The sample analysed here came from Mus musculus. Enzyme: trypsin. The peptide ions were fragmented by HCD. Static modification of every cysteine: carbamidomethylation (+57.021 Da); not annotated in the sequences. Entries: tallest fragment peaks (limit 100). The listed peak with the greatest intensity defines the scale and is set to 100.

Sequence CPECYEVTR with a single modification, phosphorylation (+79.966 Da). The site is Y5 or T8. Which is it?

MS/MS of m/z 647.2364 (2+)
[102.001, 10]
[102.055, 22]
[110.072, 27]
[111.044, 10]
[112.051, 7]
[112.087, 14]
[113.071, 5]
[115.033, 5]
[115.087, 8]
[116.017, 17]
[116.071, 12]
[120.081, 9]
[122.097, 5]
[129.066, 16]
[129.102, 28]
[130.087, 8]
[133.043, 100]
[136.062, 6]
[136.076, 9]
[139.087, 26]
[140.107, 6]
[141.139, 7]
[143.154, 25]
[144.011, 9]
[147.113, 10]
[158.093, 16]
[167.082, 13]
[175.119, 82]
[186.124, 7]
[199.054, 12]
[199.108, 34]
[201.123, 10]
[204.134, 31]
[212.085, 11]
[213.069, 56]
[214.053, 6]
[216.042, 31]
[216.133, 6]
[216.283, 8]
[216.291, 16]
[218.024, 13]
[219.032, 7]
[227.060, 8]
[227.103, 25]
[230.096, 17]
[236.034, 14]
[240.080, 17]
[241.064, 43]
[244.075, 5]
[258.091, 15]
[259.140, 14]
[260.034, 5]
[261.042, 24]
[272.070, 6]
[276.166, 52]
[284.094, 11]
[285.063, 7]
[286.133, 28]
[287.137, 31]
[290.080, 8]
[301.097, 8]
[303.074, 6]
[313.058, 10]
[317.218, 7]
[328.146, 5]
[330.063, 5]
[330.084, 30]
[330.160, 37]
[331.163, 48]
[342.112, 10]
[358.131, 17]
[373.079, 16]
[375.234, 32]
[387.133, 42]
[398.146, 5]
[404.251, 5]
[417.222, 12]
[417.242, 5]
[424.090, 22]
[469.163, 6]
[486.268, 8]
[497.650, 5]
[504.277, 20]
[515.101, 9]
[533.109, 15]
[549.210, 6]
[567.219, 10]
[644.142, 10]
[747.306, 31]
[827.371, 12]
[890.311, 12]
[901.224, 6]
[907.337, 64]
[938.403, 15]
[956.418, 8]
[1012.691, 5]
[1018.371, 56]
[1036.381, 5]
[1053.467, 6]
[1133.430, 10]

Judged by y(2) at 276.166, y(3) at 375.234 and y(4) at 504.277, the fit is to Y5 and not to T8. Y5 carries the modification: CPECY[Phospho]EVTR.

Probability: 99%
Ions assigned: y(1) +R 175.12; y(2) +T 276.17; y(3) +V 375.23; y(4) +E 504.28; y(5) +Y[Phospho] 747.31; y(6) +C 907.34; y(7) +E 1036.38; y(8) +P 1133.43; y(8)++ 567.22; b(2) +CP 258.09; b(3) +E 387.13; y(1)-NH3 158.09; y(2)-NH3 259.14; y(4)-H2O 486.27; y(6)-NH3 890.31; y(7)-H2O 1018.37; b(2)-H2O 240.08; b(6)-H2O 901.22; a(1) 133.04; a(2) 230.10; int(ECY[Phospho]-H2O) 515.10; int(ECY[Phospho]) 533.11; imm E 102.06; imm R-NH3 112.09; imm Y 136.08; imm Y(ph) 216.04